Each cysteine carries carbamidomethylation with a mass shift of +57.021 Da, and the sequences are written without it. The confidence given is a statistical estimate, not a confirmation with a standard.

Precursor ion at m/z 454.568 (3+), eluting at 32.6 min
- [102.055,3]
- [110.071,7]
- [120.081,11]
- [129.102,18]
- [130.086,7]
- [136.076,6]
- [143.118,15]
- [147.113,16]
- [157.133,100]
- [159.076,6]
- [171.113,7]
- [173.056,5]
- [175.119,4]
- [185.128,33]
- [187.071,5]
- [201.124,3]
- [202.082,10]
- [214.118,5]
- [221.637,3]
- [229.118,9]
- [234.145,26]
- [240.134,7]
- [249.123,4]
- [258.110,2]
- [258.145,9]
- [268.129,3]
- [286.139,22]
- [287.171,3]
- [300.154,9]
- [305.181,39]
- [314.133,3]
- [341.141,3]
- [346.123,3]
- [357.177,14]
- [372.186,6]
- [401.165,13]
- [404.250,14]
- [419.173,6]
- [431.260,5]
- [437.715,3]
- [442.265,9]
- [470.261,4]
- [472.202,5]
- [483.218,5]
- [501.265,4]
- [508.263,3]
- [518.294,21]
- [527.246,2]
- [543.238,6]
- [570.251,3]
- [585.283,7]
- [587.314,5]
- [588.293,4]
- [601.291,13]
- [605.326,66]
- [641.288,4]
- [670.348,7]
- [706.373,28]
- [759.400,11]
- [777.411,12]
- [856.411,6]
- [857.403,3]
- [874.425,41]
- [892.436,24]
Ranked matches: {"ALDGIDATSNVASK": "confident"}
Modified residues: none; Chemical formula: C56H96N16O23; Calculated monoisotopic mass: 1360.6834 Da; Cleavages seen: 12 of 13; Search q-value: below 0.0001; Protein match: LEA domain protein (SMACR_05938, A0A8S8ZK75); Position in protein: 57-70; Taxon: Sordaria macrospora; Order not shown by the fragments: A1-L2
Interpreted peaks:
129.102 y1-H2O
130.086 y1-NH3
143.118 GI-CO internal
147.113 y1
157.133 a2
159.076 AS internal
171.113 GI internal
173.056 DG internal
185.128 b2
187.071 DA internal
201.124 LD-CO internal
202.082 SN internal
214.118 NV internal
229.118 LD internal
234.145 y2
240.134 VAS-H2O internal
258.145 VAS internal
286.139 LDG internal
287.171 y3-H2O
300.154 b3
305.181 y3
357.177 b4
372.186 SNVA internal
401.165 DGID internal
404.250 y4
437.715 y9-H2O(2+)
442.265 a5
470.261 b5
501.265 y5-NH3
518.294 y5
585.283 b6
587.314 y6-H2O
588.293 y6-NH3
605.326 y6
706.373 y7
759.400 y8-H2O
777.411 y8
874.425 y9-H2O
892.436 y9

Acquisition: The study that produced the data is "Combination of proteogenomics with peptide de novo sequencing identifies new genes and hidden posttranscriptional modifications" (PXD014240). Sampled organism(s): Sordaria macrospora. Conditions of this sample: strain: R19027 (wild type); genotype: wild type; genome: PRJNA391581; material: mycelium; time: 7 days; medium: BMM liquid medium; method: trypsin digestion, pH 8. Protease: trypsin.